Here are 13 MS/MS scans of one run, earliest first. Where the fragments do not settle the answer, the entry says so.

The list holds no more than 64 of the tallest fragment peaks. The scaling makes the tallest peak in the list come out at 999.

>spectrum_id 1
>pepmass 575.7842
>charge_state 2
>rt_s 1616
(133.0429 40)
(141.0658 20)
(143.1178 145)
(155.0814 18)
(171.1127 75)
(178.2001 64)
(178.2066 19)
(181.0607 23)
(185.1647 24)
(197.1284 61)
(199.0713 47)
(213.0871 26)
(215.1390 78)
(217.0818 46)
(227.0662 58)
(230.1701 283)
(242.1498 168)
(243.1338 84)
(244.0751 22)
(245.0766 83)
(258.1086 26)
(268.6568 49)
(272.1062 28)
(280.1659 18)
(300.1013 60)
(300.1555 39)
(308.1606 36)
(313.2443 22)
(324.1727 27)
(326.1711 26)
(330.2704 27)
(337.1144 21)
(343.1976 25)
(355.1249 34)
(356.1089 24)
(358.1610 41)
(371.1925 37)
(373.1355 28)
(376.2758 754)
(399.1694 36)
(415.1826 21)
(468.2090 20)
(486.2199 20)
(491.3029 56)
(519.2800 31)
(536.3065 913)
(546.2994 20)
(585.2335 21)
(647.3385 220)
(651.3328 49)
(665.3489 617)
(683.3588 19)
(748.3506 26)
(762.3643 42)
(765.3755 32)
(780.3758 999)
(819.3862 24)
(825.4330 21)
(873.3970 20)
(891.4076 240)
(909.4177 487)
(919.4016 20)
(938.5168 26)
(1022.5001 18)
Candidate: AGLEDEC[+57.0215]K[+229.1629]
Conf.: 99%
Molecular formula: C44[13C]4H80N11[15N]O18S
Calculated mass: 1149.5539 Da
Precursor mass error: -0.0 ppm
Cleavages seen: 6 of 7
Observed mass: 1149.554 Da
Fragment matches:
ion	m/z
y1	376.2758
y2	536.3065
y3	665.3489
y4	780.3758
y5	909.4177
y6	1022.5001
b3	242.1498
b4	371.1925
b5	486.2199
y2-17	519.2800
y3-18	647.3385
y4-18	762.3643
y5-18	891.4076
b5-18	468.2090
a4	343.1976
int GL-28	143.1178
int GL	171.1127
int LE-28	215.1390
int ED-28	217.0818
int ED-18	227.0662
int LE	243.1338
int ED	245.0766
int GLE	300.1555
int LED	358.1610
int GLED	415.1826
imm C(cam)	133.0429
tag ion	230.1701

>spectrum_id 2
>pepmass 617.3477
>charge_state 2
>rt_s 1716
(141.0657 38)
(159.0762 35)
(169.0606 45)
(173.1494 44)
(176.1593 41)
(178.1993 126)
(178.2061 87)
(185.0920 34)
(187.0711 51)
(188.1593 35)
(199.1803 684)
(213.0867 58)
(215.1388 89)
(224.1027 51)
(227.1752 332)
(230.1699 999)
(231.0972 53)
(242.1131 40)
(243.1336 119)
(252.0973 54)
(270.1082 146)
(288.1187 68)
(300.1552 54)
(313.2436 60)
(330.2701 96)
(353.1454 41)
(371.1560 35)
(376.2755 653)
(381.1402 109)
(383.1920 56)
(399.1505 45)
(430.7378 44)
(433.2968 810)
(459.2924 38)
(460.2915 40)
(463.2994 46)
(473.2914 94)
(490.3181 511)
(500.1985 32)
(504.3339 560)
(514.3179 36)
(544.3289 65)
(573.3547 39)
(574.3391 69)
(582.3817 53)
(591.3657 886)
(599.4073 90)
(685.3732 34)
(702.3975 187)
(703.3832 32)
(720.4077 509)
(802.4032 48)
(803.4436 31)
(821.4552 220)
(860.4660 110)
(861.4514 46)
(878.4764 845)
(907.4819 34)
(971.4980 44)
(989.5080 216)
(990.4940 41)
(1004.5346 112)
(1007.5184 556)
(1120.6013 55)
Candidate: ILEGTETNK[+229.1629]
Conf.: 99%
Molecular formula: C50[13C]4H93N12[15N]O19
Calculated mass: 1232.6815 Da
Precursor mass error: -0.5 ppm
Cleavages seen: 8 of 8
Observed mass: 1232.681 Da
Fragment matches:
ion	m/z
y1	376.2755
y2	490.3181
y3	591.3657
y4	720.4077
y5	821.4552
y6	878.4764
y7	1007.5184
y8	1120.6013
b2	227.1752
y2-17	473.2914
y3-18	573.3547
y3-17	574.3391
y4-18	702.3975
y4-17	703.3832
y5-18	803.4436
y6-18	860.4660
y6-17	861.4514
y6-18^2+	430.7378
y7-18	989.5080
y7-17	990.4940
a2	199.1803
int GT-18	141.0657
int GT	159.0762
int EG-18	169.0606
int EG	187.0711
int TE-18	213.0867
int LE-28	215.1388
int TE	231.0972
int LE	243.1336
int EGT-18	270.1082
int EGT	288.1187
int LEG	300.1552
tag ion	230.1699

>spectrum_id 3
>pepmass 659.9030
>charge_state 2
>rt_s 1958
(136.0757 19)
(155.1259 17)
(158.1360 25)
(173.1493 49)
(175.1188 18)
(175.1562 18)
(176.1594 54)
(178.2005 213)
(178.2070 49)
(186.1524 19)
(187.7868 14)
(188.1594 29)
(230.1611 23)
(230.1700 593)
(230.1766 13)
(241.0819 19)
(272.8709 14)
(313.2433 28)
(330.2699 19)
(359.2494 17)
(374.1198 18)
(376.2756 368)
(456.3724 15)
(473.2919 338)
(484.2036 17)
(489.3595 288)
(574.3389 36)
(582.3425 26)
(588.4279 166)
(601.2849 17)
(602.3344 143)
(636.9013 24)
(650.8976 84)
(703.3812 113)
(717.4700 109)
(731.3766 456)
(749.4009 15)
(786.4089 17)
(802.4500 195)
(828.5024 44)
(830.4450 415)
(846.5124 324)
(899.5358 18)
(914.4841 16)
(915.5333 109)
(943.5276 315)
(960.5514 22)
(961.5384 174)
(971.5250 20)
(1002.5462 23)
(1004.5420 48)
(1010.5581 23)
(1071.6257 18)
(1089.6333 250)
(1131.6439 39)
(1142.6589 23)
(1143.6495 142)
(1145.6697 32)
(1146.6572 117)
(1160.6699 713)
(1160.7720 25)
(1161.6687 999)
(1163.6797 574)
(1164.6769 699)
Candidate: K[+229.1629]DEEVLK[+229.1629]
Conf.: 65%
Not ruled out: [+229.1629]-KDEEVLK[+229.1629], 25%
Same sequence; the site is what is uncertain.
Observed mass: 1317.791 Da
Fragment matches for the first candidate:
ion	m/z
y1	376.2756
y2	489.3595
y3	588.4279
y4	717.4700
y5	846.5124
y6	961.5384
b2	473.2919
b3	602.3344
b4	731.3766
b5	830.4450
b6	943.5276
y1-17	359.2494
y5-18	828.5024
a1	330.2699
a3	574.3389
a4	703.3812
a5	802.4500
a6	915.5333
prec-18^2+	650.8976
int DEE	374.1198
tag ion	230.1700

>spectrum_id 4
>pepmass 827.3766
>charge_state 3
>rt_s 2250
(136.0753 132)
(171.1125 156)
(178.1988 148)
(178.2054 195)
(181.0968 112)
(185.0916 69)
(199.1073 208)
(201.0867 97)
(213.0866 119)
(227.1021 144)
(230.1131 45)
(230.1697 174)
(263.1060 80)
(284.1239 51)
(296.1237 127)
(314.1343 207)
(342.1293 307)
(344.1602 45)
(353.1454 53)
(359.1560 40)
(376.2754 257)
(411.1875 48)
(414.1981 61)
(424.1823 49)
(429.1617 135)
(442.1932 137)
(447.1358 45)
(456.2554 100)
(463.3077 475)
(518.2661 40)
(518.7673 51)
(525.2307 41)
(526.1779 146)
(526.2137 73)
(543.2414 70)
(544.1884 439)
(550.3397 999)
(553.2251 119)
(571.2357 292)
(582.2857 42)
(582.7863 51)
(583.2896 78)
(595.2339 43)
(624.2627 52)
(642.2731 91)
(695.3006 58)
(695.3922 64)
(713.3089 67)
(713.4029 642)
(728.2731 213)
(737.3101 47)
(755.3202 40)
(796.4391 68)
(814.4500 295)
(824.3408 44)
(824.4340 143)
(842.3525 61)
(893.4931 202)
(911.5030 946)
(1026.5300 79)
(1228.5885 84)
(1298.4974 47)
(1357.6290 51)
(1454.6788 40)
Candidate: EAAPDTGAEPSPEDSDPTYSSK[+229.1629]
Conf.: 99%
Molecular formula: C101[13C]4H159N24[15N]O44
Calculated mass: 2479.1077 Da
Precursor mass error: +0.1 ppm
Cleavages seen: 14 of 21
Observed mass: 2479.108 Da
Fragment matches:
ion	m/z
y1	376.2754
y2	463.3077
y3	550.3397
y4	713.4029
y5	814.4500
y6	911.5030
y6^2+	456.2554
y7	1026.5300
y9	1228.5885
y10	1357.6290
y11	1454.6788
b2	201.0867
b7	642.2731
b8	713.3089
b9	842.3525
y4-18	695.3922
y5-18	796.4391
y6-18	893.4931
b7-18	624.2627
b8-18	695.3006
b9-18	824.3408
int PT-28	171.1125
int PT-18	181.0968
int PS	185.0916
int PT	199.1073
int PD	213.0866
int EP	227.1021
int TGA	230.1131
int APD	284.1239
int PDT-18	296.1237
int PDT	314.1343
int PED	342.1293
int TGAE	359.1560
int EPSP	411.1875
int SPED	429.1617
int PDTGA	442.1932
int EDSD	447.1358
int PSPED	526.2137
int PEDSD	544.1884
int PDTGAE	571.2357
imm Y	136.0753
tag ion	230.1697

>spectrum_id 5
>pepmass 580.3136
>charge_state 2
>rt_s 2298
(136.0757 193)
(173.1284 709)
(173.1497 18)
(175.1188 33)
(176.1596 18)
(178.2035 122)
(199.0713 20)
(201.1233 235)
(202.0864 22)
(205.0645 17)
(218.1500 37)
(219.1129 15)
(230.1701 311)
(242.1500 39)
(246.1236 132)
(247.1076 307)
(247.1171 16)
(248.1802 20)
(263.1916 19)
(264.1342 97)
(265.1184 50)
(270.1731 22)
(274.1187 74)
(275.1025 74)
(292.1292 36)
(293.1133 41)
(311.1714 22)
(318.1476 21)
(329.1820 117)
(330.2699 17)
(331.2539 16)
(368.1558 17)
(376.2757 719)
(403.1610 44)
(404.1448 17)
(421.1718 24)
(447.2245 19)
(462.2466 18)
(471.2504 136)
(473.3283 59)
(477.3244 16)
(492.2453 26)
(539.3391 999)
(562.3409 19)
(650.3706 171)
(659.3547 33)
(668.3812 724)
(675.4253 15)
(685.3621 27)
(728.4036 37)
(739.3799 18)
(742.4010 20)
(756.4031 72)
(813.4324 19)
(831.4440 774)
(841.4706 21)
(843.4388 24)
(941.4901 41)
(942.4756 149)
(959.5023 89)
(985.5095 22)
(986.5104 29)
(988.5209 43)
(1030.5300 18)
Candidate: SLQYEYK[+229.1629]
Conf.: 98%
Molecular formula: C51[13C]4H83N10[15N]O16
Calculated mass: 1158.6124 Da
Precursor mass error: +0.2 ppm
Cleavages seen: 5 of 6
Observed mass: 1158.613 Da
Fragment matches:
ion	m/z
y1	376.2757
y2	539.3391
y3	668.3812
y4	831.4440
y5	959.5023
b2	201.1233
b3	329.1820
b4	492.2453
y3-18	650.3706
y4-18	813.4324
y5-18	941.4901
y5-17	942.4756
y5-18^2+	471.2504
b3-18	311.1714
a2	173.1284
int LQ	242.1500
int QY-28	264.1342
int YE-28	265.1184
int YE-18	275.1025
int QY	292.1292
int YE	293.1133
int QYE-18	403.1610
int QYE	421.1718
imm Y	136.0757
tag ion	230.1701

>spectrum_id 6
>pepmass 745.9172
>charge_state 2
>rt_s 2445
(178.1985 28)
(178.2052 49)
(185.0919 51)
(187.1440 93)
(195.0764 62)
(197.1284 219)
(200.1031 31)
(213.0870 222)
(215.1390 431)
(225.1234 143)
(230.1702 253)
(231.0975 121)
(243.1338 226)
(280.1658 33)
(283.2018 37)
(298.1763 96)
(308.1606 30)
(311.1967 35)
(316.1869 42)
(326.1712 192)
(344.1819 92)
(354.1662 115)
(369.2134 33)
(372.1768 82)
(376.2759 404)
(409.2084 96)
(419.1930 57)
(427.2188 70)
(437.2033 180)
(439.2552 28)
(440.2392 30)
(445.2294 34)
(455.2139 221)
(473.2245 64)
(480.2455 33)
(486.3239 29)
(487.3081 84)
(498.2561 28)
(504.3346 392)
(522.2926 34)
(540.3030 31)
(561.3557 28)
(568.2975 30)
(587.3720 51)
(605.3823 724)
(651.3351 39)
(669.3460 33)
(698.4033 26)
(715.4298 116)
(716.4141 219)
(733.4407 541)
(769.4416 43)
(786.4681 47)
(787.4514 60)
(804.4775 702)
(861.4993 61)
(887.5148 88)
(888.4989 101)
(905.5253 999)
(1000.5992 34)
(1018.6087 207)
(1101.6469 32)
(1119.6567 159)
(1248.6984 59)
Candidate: ELETLTAQTQK[+229.1629]
Conf.: 99%
Molecular formula: C61[13C]4H112N15[15N]O23
Calculated mass: 1489.8191 Da
Precursor mass error: +0.5 ppm
Cleavages seen: 9 of 10
Observed mass: 1489.820 Da
Fragment matches:
ion	m/z
y1	376.2759
y2	504.3346
y3	605.3823
y4	733.4407
y5	804.4775
y6	905.5253
y7	1018.6087
y8	1119.6567
y9	1248.6984
b2	243.1338
b3	372.1768
b4	473.2245
y2-18	486.3239
y2-17	487.3081
y3-18	587.3720
y4-18	715.4298
y4-17	716.4141
y5-18	786.4681
y5-17	787.4514
y6-18	887.5148
y6-17	888.4989
y7-18	1000.5992
y8-18	1101.6469
b2-18	225.1234
b3-18	354.1662
b4-18	455.2139
b5-18	568.2975
b6-18	669.3460
a2	215.1390
a3	344.1819
a4	445.2294
int AQ	200.1031
int ET-18	213.0870
int ET	231.0975
int TLT-18	298.1763
int TLT	316.1869
tag ion	230.1702

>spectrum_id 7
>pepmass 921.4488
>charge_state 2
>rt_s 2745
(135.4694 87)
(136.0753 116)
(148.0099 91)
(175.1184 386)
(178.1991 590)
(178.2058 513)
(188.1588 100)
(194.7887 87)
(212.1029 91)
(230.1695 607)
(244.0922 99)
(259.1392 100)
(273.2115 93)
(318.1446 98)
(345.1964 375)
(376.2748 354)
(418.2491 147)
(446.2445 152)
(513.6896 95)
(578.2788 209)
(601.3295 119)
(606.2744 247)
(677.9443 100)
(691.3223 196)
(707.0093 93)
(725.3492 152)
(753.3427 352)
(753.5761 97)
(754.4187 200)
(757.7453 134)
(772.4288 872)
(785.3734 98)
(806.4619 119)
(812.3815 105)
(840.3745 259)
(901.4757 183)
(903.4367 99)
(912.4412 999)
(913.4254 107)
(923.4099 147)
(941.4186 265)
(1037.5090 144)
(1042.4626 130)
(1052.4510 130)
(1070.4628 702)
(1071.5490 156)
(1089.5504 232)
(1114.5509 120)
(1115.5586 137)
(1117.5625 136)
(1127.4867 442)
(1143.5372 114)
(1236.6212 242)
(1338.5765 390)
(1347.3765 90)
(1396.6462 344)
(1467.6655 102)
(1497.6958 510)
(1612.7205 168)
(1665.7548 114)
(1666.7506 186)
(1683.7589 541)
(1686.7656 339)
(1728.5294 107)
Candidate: [+229.1629]-DTC[+57.0215]FSTEGP[+15.9949]NLVTR
Conf.: 55%
Not ruled out: none of these, 45%
Observed mass: 1840.883 Da
Fragment matches:
ion	m/z
y1	175.1184
y7	772.4288
y8	901.4757
y10	1089.5504
y11	1236.6212
y12	1396.6462
y13	1497.6958
b1	345.1964
b2	446.2445
b3	606.2744
b4	753.3427
b5	840.3745
b6	941.4186
b7	1070.4628
b8	1127.4867
b11	1467.6655
y2-17	259.1392
y7-18	754.4187
y10-18	1071.5490
b6-18	923.4099
b7-18	1052.4510
a2	418.2491
a3	578.2788
a4	725.3492
a5	812.3815
a6	913.4254
a7	1042.4626
prec-18^2+	912.4412
tag ion	230.1695

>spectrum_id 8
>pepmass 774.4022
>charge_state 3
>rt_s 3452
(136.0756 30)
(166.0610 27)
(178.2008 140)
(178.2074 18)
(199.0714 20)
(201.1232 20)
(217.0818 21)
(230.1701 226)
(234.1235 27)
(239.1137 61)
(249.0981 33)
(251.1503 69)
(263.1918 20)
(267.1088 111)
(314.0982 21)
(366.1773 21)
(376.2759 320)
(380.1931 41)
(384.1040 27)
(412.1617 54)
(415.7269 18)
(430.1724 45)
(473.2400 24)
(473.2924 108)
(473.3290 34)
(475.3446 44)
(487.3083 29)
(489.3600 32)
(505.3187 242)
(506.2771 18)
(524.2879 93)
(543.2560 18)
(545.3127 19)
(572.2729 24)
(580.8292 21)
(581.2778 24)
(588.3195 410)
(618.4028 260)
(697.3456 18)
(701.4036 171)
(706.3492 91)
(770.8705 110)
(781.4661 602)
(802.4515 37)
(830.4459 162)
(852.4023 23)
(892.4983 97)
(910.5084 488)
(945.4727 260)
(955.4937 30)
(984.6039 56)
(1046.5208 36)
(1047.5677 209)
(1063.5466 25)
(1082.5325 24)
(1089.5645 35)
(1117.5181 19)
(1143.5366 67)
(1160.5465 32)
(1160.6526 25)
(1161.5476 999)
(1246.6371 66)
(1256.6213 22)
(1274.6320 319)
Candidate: K[+229.1629]DDLEDTDIHEYLEK[+229.1629]
Conf.: 55%
Not ruled out: [+229.1629]-KDDLEDTDIHEYLEK[+229.1629], 40%
Same sequence; the site is what is uncertain.
Observed mass: 2320.185 Da
Fragment matches for the first candidate:
ion	m/z
y1	376.2759
y2	505.3187
y3	618.4028
y4	781.4661
y5	910.5084
y6	1047.5677
y6^2+	524.2879
y7	1160.6526
y7^2+	580.8292
b2	473.2924
b3	588.3195
b4	701.4036
b5	830.4459
b5^2+	415.7269
b6	945.4727
b6^2+	473.2400
b7	1046.5208
b8	1161.5476
b8^2+	581.2778
b9	1274.6320
b10^2+	706.3492
b11^2+	770.8705
b12^2+	852.4023
y2-18	487.3083
y5-18	892.4983
b8-18	1143.5366
b8-18^2+	572.2729
b9-18	1256.6213
b10-18^2+	697.3456
a5	802.4515
a9	1246.6371
int DT-18	199.0714
int DT	217.0818
int HE-28	239.1137
int HE-18	249.0981
int IH	251.1503
int HE	267.1088
int DIH	366.1773
int IHE	380.1931
int HEY-18	412.1617
int HEY	430.1724
int IHEY	543.2560
imm Y	136.0756
tag ion	230.1701

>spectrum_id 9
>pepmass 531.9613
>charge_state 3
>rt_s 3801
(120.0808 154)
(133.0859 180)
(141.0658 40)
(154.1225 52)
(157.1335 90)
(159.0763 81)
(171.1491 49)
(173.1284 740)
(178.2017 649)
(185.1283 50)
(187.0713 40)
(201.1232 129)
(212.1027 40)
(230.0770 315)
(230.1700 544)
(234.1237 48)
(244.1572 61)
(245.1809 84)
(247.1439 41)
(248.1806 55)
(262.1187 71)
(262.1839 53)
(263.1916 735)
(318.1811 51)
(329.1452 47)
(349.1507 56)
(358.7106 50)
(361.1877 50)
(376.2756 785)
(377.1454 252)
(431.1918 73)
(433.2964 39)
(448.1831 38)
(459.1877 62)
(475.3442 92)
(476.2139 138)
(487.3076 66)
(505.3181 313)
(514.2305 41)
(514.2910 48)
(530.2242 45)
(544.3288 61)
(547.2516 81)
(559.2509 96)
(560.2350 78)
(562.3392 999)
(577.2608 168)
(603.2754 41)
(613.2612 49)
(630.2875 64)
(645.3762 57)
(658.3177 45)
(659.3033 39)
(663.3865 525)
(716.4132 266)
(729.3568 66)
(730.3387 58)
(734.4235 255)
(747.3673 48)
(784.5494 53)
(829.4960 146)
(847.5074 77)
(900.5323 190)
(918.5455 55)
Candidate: TVDNFVALATGEK[+229.1629]
Conf.: 99%
Molecular formula: C68[13C]4H117N16[15N]O23
Calculated mass: 1592.8613 Da
Precursor mass error: +0.5 ppm
Cleavages seen: 9 of 12
Observed mass: 1592.862 Da
Fragment matches:
ion	m/z
y1	376.2756
y2	505.3181
y3	562.3392
y4	663.3865
y5	734.4235
y6	847.5074
y7	918.5455
b2	201.1232
b5	577.2608
b7	747.3673
y2-18	487.3076
y2-18^2+	244.1572
y3-18	544.3288
y4-18	645.3762
y5-18	716.4132
y5-18^2+	358.7106
y6-18	829.4960
y7-18	900.5323
b5-18	559.2509
b5-17	560.2350
b6-18	658.3177
b6-17	659.3033
b7-18	729.3568
b7-17	730.3387
a2	173.1284
int TG-18	141.0658
int AL-28	157.1335
int TG	159.0763
int AL	185.1283
int GE	187.0713
int DN	230.0770
int NF-28	234.1237
int FV	247.1439
int NF	262.1187
int FVA	318.1811
int VDN	329.1452
int NFV	361.1877
int DNF	377.1454
int VDNF	476.2139
imm F	120.0808
tag ion	230.1700

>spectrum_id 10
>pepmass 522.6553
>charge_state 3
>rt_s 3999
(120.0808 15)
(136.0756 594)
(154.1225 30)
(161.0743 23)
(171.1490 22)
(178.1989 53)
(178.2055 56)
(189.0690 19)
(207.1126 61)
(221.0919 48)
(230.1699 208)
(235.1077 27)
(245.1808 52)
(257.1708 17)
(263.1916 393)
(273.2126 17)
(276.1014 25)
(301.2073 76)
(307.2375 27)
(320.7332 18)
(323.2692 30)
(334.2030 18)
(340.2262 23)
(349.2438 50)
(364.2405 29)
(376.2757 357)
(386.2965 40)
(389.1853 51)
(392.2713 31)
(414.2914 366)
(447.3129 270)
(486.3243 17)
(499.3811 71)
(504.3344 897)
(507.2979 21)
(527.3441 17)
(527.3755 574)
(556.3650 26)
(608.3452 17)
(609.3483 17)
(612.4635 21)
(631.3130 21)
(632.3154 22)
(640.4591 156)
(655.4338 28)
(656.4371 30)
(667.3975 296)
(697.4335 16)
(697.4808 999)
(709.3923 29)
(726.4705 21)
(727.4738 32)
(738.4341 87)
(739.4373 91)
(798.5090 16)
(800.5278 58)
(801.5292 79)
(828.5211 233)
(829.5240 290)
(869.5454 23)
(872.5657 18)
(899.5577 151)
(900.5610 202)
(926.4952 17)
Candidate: [+229.1629]-ALIIGMAYGAK[+229.1629]
Conf.: 99%
Molecular formula: C67[13C]8H126N14[15N]2O17S
Calculated mass: 1564.9417 Da
Precursor mass error: +1.5 ppm
Cleavages seen: 10 of 10
Observed mass: 1564.944 Da
Fragment matches:
ion	m/z
y1	376.2757
y2	447.3129
y3	504.3344
y4	667.3975
y4^2+	334.2030
y5	738.4341
y7	926.4952
b1	301.2073
b2	414.2914
b3	527.3755
b4	640.4591
b5	697.4808
b6	828.5211
b7	899.5577
y3-18	486.3243
a1	273.2126
a2	386.2965
a3	499.3811
a4	612.4635
a6	800.5278
int GM-28	161.0743
int GM	189.0690
int AY-28	207.1126
int YG	221.0919
int AY	235.1077
imm Y	136.0756
tag ion	230.1699

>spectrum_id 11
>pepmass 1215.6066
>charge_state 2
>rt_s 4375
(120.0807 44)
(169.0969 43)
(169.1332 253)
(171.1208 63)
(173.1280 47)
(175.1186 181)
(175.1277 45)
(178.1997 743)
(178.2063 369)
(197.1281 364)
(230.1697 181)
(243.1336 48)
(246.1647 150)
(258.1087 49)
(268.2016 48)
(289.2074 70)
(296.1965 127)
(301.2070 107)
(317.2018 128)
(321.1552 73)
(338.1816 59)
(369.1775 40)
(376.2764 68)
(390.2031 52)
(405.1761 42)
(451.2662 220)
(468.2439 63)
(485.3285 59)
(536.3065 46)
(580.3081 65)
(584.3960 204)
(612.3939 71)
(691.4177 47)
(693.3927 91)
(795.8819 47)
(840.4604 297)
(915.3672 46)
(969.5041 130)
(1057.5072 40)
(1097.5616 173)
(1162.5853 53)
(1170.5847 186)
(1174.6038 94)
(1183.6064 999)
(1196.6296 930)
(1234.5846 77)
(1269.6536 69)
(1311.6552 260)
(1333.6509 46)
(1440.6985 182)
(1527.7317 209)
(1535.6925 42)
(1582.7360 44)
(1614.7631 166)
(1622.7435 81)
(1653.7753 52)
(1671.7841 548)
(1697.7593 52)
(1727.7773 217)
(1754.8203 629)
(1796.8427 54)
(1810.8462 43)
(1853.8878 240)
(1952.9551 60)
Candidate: [+229.1629]-AP[+15.9949]VVM[+15.9949]GSSEDVQEFLEIYR
Conf.: 55%
Not ruled out: none of these, 45%
Observed mass: 2429.199 Da
Fragment matches:
ion	m/z
y1	175.1186
y2	338.1816
y3	451.2662
y4	580.3081
y5	693.3927
y6	840.4604
y7	969.5041
y8	1097.5616
y9	1196.6296
y10	1311.6552
y11	1440.6985
y12	1527.7317
y13	1614.7631
y14	1671.7841
b1	301.2070
b4	612.3939
b10	1234.5846
b11	1333.6509
y2-17	321.1552
y14-18	1653.7753
y15-64	1754.8203
y16-64	1853.8878
y17-64	1952.9551
b10-64	1170.5847
b11-64	1269.6536
a3	485.3285
a4	584.3960
prec-64^2+	1183.6064
int EFL	390.2031
int QEF	405.1761
imm F	120.0807
tag ion	230.1697

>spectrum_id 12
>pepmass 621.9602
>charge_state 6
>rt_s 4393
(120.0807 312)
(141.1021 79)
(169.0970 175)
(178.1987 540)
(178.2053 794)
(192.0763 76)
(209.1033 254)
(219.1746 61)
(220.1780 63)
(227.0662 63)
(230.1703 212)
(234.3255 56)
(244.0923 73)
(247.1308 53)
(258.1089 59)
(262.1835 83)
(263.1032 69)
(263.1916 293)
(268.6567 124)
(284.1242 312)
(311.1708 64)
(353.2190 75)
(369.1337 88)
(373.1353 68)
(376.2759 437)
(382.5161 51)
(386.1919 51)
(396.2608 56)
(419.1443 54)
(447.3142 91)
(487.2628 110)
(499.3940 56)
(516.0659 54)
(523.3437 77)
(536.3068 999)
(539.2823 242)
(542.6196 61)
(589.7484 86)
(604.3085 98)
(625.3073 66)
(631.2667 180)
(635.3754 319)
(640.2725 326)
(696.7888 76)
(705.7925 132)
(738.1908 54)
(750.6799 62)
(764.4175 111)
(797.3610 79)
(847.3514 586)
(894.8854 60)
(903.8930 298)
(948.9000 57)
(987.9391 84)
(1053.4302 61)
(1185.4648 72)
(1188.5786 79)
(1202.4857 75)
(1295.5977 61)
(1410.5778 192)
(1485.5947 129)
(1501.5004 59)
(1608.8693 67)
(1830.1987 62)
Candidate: AHC[+57.0215]LSEVEHDTMPADLPAIAADFVEDQEVC[+57.0215]K[+229.1629]
Conf.: 90%
Molecular formula: C156[13C]4H249N40[15N]O55S3
Calculated mass: 3725.7214 Da
Precursor mass error: -1.0 ppm
Cleavages seen: 13 of 30
Observed mass: 3725.718 Da
Fragment matches:
ion	m/z
y1	376.2759
y2	536.3068
y2^2+	268.6567
y3	635.3754
y4	764.4175
b2	209.1033
b3	369.1337
b7	797.3610
b10^2+	589.7484
b11^2+	640.2725
b12	1410.5778
b12^2+	705.7925
b15^2+	847.3514
b16^2+	903.8930
b18^2+	987.9391
b11-18^2+	631.2667
b12-18^2+	696.7888
b16-18^2+	894.8854
int PA-28	141.1021
int PA	169.0970
int DQ	244.0923
int QE	258.1089
int DF	263.1032
int PAD	284.1242
int PAIA	353.2190
int EDQ	373.1353
int PAIAAD	539.2823
imm F	120.0807
tag ion	230.1703

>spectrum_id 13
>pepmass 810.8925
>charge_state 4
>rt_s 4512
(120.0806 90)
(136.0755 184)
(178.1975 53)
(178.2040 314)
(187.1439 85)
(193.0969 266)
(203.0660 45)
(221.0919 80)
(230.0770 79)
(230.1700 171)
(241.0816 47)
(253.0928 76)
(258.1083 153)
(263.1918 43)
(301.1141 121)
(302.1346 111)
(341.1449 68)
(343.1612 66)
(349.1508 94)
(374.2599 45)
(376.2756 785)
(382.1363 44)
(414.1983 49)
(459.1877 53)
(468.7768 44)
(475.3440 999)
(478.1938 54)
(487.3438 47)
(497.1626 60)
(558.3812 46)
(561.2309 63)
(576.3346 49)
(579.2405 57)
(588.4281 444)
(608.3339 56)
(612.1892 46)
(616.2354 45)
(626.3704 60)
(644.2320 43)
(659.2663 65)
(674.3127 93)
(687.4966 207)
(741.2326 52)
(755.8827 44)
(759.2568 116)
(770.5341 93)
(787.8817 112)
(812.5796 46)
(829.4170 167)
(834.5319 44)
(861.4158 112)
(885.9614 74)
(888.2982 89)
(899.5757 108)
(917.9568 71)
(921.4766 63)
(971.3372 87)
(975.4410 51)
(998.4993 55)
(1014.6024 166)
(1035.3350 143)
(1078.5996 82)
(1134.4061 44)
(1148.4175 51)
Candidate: GYQETISDVLNDAIFDEDHDEM[+15.9949]VIVK[+229.1629]
Conf.: 99%
Molecular formula: C138[13C]4H219N32[15N]O51S
Calculated mass: 3239.5383 Da
Precursor mass error: +0.8 ppm
Cleavages seen: 14 of 25
Observed mass: 3239.541 Da
Fragment matches:
ion	m/z
y1	376.2756
y2	475.3440
y3	588.4281
y4	687.4966
y5	834.5319
y7	1078.5996
y8^2+	608.3339
y11^2+	787.8817
y12^2+	861.4158
y13^2+	917.9568
b2	221.0919
b3	349.1508
b4	478.1938
b5	579.2405
y5-64	770.5341
y6-64	899.5757
y7-64	1014.6024
y8-64^2+	576.3346
y11-64^2+	755.8827
y12-64^2+	829.4170
y13-64^2+	885.9614
b5-18	561.2309
b6-18	674.3127
b9-18	975.4410
a2	193.0969
int SD	203.0660
int ND	230.0770
int DH	253.0928
int QE	258.1083
int NDA	301.1141
int SDV	302.1346
int LND	343.1612
int EDH	382.1363
int LNDA	414.1983
int DEDH	497.1626
imm F	120.0806
imm Y	136.0755
tag ion	230.1700

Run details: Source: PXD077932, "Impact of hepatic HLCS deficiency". Biological source: Mus musculus. Experimental condition: run type: fraction series; material: liver; genotype: Hlcs floxed; time: 24 h fasted; tmt mix: eGFP-injected control and iCre-injected Hlcs liver knockout; fraction: 23. Digestion of the proteins employed trypsin. Instrument = Orbitrap Fusion Lumos; fragmentation = HCD.